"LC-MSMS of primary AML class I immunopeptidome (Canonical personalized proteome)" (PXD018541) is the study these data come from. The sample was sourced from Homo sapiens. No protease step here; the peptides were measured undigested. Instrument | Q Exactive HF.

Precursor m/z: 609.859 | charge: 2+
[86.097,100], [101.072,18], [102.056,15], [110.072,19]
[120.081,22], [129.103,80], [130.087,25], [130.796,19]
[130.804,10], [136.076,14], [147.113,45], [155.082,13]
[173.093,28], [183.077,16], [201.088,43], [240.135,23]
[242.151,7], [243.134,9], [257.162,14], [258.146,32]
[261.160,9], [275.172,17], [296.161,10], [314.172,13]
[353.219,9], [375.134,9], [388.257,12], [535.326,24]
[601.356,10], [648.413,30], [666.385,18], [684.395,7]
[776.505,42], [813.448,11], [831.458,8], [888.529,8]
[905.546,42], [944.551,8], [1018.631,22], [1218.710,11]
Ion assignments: 86.097 -> imm. L/I | 129.103 -> y1-H2O | 147.113 -> y1 | 201.088 -> b2 | 776.505 -> y6 | 905.546 -> y7 | 258.146 -> y2-NH3 | 648.413 -> y5 | 173.093 -> a2 | 130.087 -> y1-NH3 | 535.326 -> y4 | 120.081 -> imm. F | 1018.631 -> y8 | 666.385 -> b6-H2O | 101.072 -> imm. Q | 275.172 -> y2 | 183.077 -> b2-H2O | 102.056 -> a1 | 257.162 -> y2-H2O | 314.172 -> b3 | 388.257 -> y3 | 1218.710 -> precursor | 813.448 -> b7-H2O | 296.161 -> b3-H2O | 243.134 -> LE internal | 261.160 -> LF internal | 831.458 -> b7 | 944.551 -> b8 | 888.529 -> y7-NH3 | 242.151 -> LQ internal | 684.395 -> b6
First choice: EALEKLFLQK
Reliability: 99%
Also possible: nothing close
Modifications: none | Backbone bonds with an ion: 8 of 9 | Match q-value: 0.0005 | Protein match: Bromodomain-containing protein 4 (BRD4, O60885) | Residues: 151-160 | Observed mass: 1217.703 Da